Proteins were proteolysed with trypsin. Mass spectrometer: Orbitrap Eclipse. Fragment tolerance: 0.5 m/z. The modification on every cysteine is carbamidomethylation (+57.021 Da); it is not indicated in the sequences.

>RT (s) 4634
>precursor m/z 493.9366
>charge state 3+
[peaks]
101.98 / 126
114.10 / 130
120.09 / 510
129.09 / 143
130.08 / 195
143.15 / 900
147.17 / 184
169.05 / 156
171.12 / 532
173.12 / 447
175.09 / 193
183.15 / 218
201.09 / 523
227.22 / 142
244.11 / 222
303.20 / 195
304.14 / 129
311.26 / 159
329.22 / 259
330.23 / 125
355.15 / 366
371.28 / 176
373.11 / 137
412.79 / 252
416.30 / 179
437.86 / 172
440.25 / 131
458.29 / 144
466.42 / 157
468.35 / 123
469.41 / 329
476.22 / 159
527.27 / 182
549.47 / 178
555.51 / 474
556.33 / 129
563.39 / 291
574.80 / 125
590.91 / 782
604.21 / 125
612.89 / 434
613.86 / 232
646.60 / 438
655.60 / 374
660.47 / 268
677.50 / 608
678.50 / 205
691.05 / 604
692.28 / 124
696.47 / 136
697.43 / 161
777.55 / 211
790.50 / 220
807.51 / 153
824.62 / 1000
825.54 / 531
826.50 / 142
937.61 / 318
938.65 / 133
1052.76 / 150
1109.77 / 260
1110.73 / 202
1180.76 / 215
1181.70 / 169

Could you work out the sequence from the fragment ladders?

From precursor m/z 493.9366 and charge 3+, the neutral mass comes to 1478.788 Da.

y series, reading in from the C-terminus, initial value water plus a proton (19.018):
y1 147.17: +128.15 = K/Q
y2 303.20: +156.03 = R
y3 416.30: +113.10 = L/I
y4 563.39: +147.09 = F
y5 677.50: +114.11 = N
y6 824.62: +147.12 = F
y7 937.61: +112.99 = L/I
y8 1052.76: +115.15 = D
y9 1109.77: +57.01 = G
y10 1180.76: +70.99 = A
Whole peptide (MH+) minus the last y ion: 299.04 = possibly L/I + W

b series, read from the N-terminus, starting from a proton (1.007):
b2 171.12: +170.11 = possibly A + V, or G + L/I
b4 371.28: +200.16 = possibly A + E, or L/I + S, or T + V

Given the precursor mass, the b ion at 171.12 and the y ion at 1180.76 break bonds that are 128.92 apart: E

That gives {170.11}EAGDLFNFLR(K/Q); these steps do not settle the rest. L stands for leucine or isoleucine, which have the same mass.

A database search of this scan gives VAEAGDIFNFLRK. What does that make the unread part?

- VA: calculated 170.106, observed 170.11
Its calculated mass is 1478.788 Da, and the precursor gives 1478.788.

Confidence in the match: 0.99
Fragment matches: 120.09 imm F | 143.15 a2 | 147.17 y1 | 171.12 b2 | 303.20 y2 | 371.28 b4 | 412.79 y6^2 | 416.30 y3 | 469.41 y7^2 | 527.27 y8^2 | 555.51 y9^2 | 563.39 y4 | 590.91 y10^2 | 655.60 y11^2 | 660.47 y5-17 | 677.50 y5 | 678.50 y5 iso1 | 691.05 y12^2 | 807.51 y6-17 | 824.62 y6 | 825.54 y6 iso1 | 937.61 y7 | 938.65 y7 iso1 | 1052.76 y8 | 1109.77 y9 | 1110.73 y9 iso1 | 1180.76 y10 | 1181.70 y10 iso1